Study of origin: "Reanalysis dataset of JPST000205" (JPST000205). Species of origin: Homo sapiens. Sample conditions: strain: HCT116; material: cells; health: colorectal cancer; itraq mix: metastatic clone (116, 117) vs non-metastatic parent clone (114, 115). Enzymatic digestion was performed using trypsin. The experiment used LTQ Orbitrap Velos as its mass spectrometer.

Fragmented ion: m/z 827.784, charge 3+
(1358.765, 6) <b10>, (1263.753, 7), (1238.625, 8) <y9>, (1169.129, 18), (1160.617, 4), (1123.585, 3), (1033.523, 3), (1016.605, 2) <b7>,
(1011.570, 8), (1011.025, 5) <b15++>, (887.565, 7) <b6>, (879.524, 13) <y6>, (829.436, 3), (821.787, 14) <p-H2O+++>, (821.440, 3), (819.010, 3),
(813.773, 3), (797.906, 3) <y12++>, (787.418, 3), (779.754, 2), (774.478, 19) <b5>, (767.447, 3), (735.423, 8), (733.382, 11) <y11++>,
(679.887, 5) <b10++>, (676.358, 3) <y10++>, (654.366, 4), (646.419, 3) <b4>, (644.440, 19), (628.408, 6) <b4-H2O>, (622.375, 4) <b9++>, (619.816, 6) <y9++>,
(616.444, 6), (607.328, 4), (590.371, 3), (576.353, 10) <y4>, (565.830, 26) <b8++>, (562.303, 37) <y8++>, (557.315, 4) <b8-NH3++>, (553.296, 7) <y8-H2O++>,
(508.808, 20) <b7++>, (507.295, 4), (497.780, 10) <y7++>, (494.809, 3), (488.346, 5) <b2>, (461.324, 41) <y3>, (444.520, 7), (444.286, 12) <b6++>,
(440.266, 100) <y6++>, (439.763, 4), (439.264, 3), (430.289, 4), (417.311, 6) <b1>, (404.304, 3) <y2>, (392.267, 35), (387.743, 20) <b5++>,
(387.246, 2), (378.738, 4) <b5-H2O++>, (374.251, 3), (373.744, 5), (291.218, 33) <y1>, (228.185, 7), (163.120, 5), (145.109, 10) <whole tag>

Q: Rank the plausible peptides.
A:
#1 (+144.10)-K(+144.10)AGTQIENIDEDFRDGLK(+144.10) (secure, 99%)